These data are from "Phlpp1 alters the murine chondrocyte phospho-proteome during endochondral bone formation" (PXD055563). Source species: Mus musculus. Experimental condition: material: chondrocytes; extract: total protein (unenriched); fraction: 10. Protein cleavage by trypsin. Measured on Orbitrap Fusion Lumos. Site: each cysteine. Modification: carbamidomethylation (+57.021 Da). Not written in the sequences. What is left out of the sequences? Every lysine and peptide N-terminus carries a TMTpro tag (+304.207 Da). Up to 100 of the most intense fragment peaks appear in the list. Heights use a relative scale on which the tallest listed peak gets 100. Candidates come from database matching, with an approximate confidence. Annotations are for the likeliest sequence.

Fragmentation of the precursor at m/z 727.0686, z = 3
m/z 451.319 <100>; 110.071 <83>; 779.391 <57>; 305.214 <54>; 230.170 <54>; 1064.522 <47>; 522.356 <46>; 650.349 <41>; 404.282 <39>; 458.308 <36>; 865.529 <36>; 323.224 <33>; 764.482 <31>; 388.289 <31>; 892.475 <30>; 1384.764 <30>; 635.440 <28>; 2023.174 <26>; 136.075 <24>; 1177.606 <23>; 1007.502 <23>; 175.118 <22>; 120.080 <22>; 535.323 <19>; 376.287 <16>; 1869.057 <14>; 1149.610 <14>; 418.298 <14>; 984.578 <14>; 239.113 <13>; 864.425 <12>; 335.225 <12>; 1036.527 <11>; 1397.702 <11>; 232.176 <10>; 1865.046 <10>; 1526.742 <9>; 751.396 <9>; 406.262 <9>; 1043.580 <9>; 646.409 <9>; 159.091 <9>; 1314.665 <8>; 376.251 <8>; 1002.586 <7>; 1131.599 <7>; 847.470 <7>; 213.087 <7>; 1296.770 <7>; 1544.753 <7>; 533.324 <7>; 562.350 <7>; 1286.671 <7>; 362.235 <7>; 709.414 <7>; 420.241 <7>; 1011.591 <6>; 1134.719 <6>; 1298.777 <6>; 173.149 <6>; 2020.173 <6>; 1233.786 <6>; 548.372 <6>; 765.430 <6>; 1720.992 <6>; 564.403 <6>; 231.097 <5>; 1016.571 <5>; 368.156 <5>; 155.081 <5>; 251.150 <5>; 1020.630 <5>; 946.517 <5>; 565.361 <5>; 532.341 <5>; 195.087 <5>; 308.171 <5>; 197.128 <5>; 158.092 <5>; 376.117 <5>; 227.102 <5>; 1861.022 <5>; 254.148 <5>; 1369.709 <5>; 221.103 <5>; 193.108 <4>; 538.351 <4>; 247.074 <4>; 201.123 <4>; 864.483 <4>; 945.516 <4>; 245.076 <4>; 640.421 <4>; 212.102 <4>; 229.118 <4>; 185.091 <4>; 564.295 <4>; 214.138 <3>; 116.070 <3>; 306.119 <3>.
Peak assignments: 451.319 -> y_1, 110.071 -> imm. H, 779.391 -> b_4, 305.214 -> cleaved tag, 1064.522 -> b_7, 522.356 -> y_2, 650.349 -> b_3, 404.282 -> b_1, 865.529 -> y_5, 764.482 -> y_4, 892.475 -> b_5, 635.440 -> y_3, 1177.606 -> b_8, 1007.502 -> b_6, 535.323 -> b_2, 376.287 -> a_1, 1149.610 -> a_8, 984.578 -> y_6-H2O, 239.113 -> int HT, 1036.527 -> a_7, 1397.702 -> b_10-H2O, 1526.742 -> b_11-H2O, 751.396 -> a_4, 1314.665 -> b_9, 1002.586 -> y_6, 213.087 -> int TE-H2O, 1544.753 -> b_11, 1286.671 -> a_9, 765.430 -> y_11(2+), 231.097 -> int TE, 368.156 -> int HTE, 251.150 -> int LH, 308.171 -> int GLH, 376.117 -> int MDE, 221.103 -> int HT-H2O, 247.074 -> int MD, 201.123 -> int LN[Deamidated]-CO, 864.483 -> a_5, 245.076 -> int DE, 229.118 -> int LN[Deamidated]
Best hit: VMDELN[Deamidated]GLHTELAK
Estimated confidence: almost certain, 99%
Not ruled out: none
Modified residues: deamidation on N6
Precursor mass error: -0.5 ppm
Species: Mus musculus
Observed mass: 2178.184 Da
Stretches of unproven order: none